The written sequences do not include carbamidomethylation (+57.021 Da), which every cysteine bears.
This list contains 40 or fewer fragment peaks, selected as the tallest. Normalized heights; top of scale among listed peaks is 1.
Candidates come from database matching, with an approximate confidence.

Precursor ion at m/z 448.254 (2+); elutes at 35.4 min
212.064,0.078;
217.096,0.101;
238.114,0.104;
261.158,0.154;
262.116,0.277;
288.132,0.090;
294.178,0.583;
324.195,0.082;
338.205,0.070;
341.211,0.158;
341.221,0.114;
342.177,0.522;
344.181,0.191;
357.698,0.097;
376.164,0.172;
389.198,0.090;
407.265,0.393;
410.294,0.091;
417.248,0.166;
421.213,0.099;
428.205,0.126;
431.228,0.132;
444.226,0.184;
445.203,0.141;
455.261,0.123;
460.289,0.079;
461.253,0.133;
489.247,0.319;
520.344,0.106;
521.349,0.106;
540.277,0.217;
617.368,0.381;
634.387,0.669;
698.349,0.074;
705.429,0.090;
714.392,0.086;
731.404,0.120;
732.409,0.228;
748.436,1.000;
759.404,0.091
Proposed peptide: FNNLIFK [98%]
PTMs: none
Calculated mass: 894.4963 Da
Matched intensity: 60%
Bonds covered: 5 of 6
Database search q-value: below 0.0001
Species: Caulobacter vibrioides
Measured neutral mass: 894.493 Da
Peptide ends: one end was not made by the enzyme
Residues whose order the peaks leave open: F6-K7
Peak identities: int IF 261.16, b(2) 262.12, y(2) 294.18, int NNL 342.18, b(3) 376.16, y(3) 407.27, int NNLI 455.26, b(4) 489.25, y(4) 520.34, y(5)-NH3 617.37, y(5) 634.39, y(6)-NH3 731.40, y(6) 748.44

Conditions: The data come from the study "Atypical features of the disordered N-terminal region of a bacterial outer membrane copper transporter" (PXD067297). Source organism: Caulobacter vibrioides NA1000. Recorded for this sample: strain: NA1000; medium: PYE. Enzyme: trypsin. The instrument used was timsTOF Pro.